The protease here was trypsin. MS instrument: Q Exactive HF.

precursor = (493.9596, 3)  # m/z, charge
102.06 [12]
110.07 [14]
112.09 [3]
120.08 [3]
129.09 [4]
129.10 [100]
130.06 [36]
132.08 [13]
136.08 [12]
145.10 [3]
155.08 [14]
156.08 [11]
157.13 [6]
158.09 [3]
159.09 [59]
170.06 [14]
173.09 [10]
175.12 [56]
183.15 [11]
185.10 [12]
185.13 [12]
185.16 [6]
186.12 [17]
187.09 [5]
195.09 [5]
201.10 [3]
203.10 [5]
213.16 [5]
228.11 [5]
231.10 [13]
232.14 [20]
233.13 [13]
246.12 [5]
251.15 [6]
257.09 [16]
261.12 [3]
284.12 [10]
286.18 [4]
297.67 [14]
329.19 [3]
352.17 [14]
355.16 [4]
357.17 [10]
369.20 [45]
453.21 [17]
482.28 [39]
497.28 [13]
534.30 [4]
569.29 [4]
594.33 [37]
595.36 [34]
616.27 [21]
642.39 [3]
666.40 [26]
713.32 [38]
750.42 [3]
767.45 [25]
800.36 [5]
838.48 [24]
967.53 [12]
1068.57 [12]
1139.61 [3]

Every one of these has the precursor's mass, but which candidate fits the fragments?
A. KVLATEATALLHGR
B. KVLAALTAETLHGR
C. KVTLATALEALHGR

Candidate A. b and y ions matched in the spectrum: 13 for A, 7 for B and 6 for C.

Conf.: secure
Peak labels:
y1	175.12
y3	369.20
y4	482.28
y5	595.36
y6	666.40
y7	767.45
y8	838.48
y2	232.14
imm(H)	110.07
y3-NH3	352.17
y4-NH3++	233.13
y3++	185.10
imm(E)	102.06
y10	1068.57
y9	967.53
internal-LAT	286.18
y11	1139.61
b6	642.39
y7-NH3	750.42
imm(R-NH3)	112.09
y1-NH3	158.09